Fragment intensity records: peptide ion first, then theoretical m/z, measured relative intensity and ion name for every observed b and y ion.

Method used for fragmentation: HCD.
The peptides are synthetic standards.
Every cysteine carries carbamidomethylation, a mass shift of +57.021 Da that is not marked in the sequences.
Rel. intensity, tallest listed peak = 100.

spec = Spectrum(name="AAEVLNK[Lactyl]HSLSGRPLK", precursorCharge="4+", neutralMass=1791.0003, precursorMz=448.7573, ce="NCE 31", masses=[143.08, 147.11, 260.20, 272.12, 329.21, 332.20, 357.25, 371.19, 379.21, 385.75, 398.90, 429.26, 436.92, 468.25, 474.61, 497.79, 507.64, 513.35, 549.31, 550.65, 570.37, 597.85, 654.87, 657.40, 711.41, 760.95, 770.49, 798.44, 825.47, 857.52, 994.58], heights=[100, 16, 1, 19, 7, 1, 9, 2, 1, 1, 5, 6, 18, 1, 38, 32, 21, 1, 1, 3, 9, 33, 77, 32, 98, 28, 8, 1, 1, 25, 10], label=["b2", "y1", "y2", "b3", "y6++", "y9+++", "y3", "b4", "b10+++", "y7++", "y10+++", "y8++", "y11+++", "b8++", "y12+++", "y9++", "y13+++", "y4", "b15+++", "y14+++", "y5", "y10++", "y11++", "y6", "y12++", "y13++", "y7", "b7", "y14++", "y8", "y9"])

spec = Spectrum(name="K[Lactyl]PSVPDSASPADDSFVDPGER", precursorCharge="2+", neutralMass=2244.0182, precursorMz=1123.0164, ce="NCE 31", masses=[175.12, 298.18, 304.16, 361.18, 385.21, 458.24, 484.28, 555.28, 573.26, 652.79, 672.33, 696.36, 713.82, 819.40, 854.43, 881.38, 906.43, 930.92, 941.46, 974.43, 1021.46, 1022.96, 1136.49, 1207.52, 1224.57, 1304.58, 1339.60, 1391.61, 1462.64, 1549.68, 1573.70, 1672.77, 1761.76, 1787.80, 1860.82, 1947.86], heights=[5, 26, 1, 1, 21, 100, 40, 1, 7, 1, 2, 5, 2, 1, 3, 12, 6, 1, 5, 2, 4, 11, 3, 1, 3, 16, 4, 3, 1, 4, 1, 1, 37, 8, 1, 1], label=["y1", "b2", "y2", "y3", "b3", "y4", "b4", "b11++", "y5", "y12++", "y6", "b6", "b14++", "y7", "b8", "y17++", "y8", "y18++", "b9", "y19++", "y9", "y20++", "y10", "y11", "b12", "y12", "b13", "y13", "y14", "y15", "b15", "b16", "y17", "b17", "y18", "y19"])

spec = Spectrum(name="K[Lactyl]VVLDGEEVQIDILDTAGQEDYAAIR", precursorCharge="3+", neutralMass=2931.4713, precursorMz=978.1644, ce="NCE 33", masses=[175.12, 288.20, 300.19, 359.24, 399.26, 430.28, 471.74, 512.34, 521.28, 585.31, 593.34, 627.37, 641.85, 699.36, 708.37, 813.44, 837.41, 942.48, 965.47, 1022.49, 1041.55, 1093.53, 1169.60, 1194.57, 1309.60, 1397.72, 1422.69, 1510.80], heights=[40, 15, 27, 14, 30, 11, 6, 12, 15, 4, 30, 9, 6, 6, 17, 13, 30, 57, 22, 100, 25, 33, 20, 31, 41, 22, 26, 4], label=["y1", "y2", "b2", "y3", "b3", "y4", "b8++", "b4", "b9++", "b10++", "y5", "b5", "b11++", "b12++", "y6", "b7", "y7", "b8", "y8", "y9", "b9", "y10", "b10", "y11", "y12", "b12", "y13", "b13"])